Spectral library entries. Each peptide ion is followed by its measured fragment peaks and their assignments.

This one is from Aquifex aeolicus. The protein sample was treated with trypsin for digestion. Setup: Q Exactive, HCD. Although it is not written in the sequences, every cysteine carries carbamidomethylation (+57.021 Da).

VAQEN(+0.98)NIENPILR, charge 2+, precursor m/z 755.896
171.113	21	b2
175.119	19	y1
183.076	6	?
200.103	18	int(AQ)
230.077	6	int(N(+0.98)N)
230.114	7	int(QE-CO)
240.098	5	int(QE-H2O)
241.081	8	?
258.108	16	int(QE)
271.176	4	a3
288.203	13	y2
299.171	31	b3
329.147	8	int(AQE)
355.124	4	?
359.120	4	int(EN(+0.98)N)
400.220	4	a4
428.213	11	b4
452.142	4	?
470.154	11	?
498.340	49	y4
555.243	4	?
583.238	11	?
612.383	41	y5
652.831	6	?
653.330	6	?
661.837	43	y11-H2O++
670.844	4	y11++
689.346	4	?
723.413	4	y6-H2O
741.426	57	y6
854.510	45	y7
968.555	32	y8
1038.560	4	?
1066.564	7	?
1083.578	100	y9
1194.612	12	y10-H2O
1212.621	73	y10
1323.651	13	y11-NH3
1340.668	9	y11
1341.690	6	?
Reliability: 98%

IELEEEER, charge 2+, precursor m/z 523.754
155.081	3	?
159.113	3	?
167.055	2	?
175.119	10	y1
197.128	6	?
204.134	5	?
215.139	60	a2
225.124	3	b2-H2O
233.093	3	?
243.134	47	b2
251.102	42	?
272.069	2	?
279.098	6	?
299.060	2	?
300.061	2	?
301.059	8	?
303.057	4	?
304.161	10	y2
356.217	3	b3
364.164	11	?
419.033	2	?
433.204	8	y3
477.249	5	?
544.232	2	y4-H2O
562.247	23	y4
591.315	4	?
634.316	3	?
637.280	8	?
673.275	4	y5-H2O
674.267	2	y5-NH3
691.289	32	y5
748.308	3	?
749.312	3	?
766.324	10	?
787.353	2	y6-NH3
791.405	2	?
804.373	100	y6
859.425	3	?
915.405	9	y7-H2O
933.415	42	y7
Reliability: 99%

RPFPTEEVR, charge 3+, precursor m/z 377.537
158.092	9	y1-NH3
175.119	31	y1
185.092	17	?
195.113	14	?
201.123	10	?
213.087	11	?
217.133	7	?
254.161	79	b2
257.160	7	y2-NH3
272.172	7	?
274.187	42	y2
277.166	11	?
288.203	7	?
294.147	7	?
319.172	9	?
322.175	15	?
341.686	8	?
365.530	10	?
365.689	10	y6++
371.533	21	prec-H2O+++
373.230	16	a3
383.220	15	b3-H2O
385.219	7	y3-H2O
401.229	100	b3
403.230	33	y3
476.287	8	?
501.313	20	?
514.262	13	y4-H2O
523.305	8	?
529.297	10	?
532.273	41	y4
540.287	9	?
546.290	7	?
581.321	11	b5-H2O
615.309	10	y5-H2O
633.320	31	y5
643.303	20	?
712.360	10	y6-H2O
730.373	8	y6
760.320	8	?
Reliability: 99%

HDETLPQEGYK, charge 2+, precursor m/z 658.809
175.118	11	?
181.108	8	?
187.144	24	int(TL-CO)
193.097	6	?
215.138	12	int(TL)
226.117	11	int(PQ)
235.082	7	b2-H2O
253.093	78	b2
301.186	9	?
310.175	9	y2
346.123	6	int(DET)
355.160	10	int(PQE)
364.124	20	b3-H2O
367.198	29	y3
382.136	17	b3
412.183	8	int(PQEG)
444.221	10	?
465.170	16	b4-H2O
483.182	14	b4
496.239	16	y4
547.250	8	?
568.268	10	a5
572.317	8	?
575.244	8	int(PQEGY)
578.258	25	b5-H2O
596.267	44	b5
618.806	7	?
649.806	20	prec-H2O++
721.351	100	y6
821.383	9	b7
834.436	15	y7
857.447	7	?
935.472	24	?
1007.436	13	b9
1046.525	7	y9-H2O
1047.505	7	y9-NH3
1064.528	41	y9
1142.510	7	a10
1170.498	6	b10
1179.553	62	y10
Reliability: 99%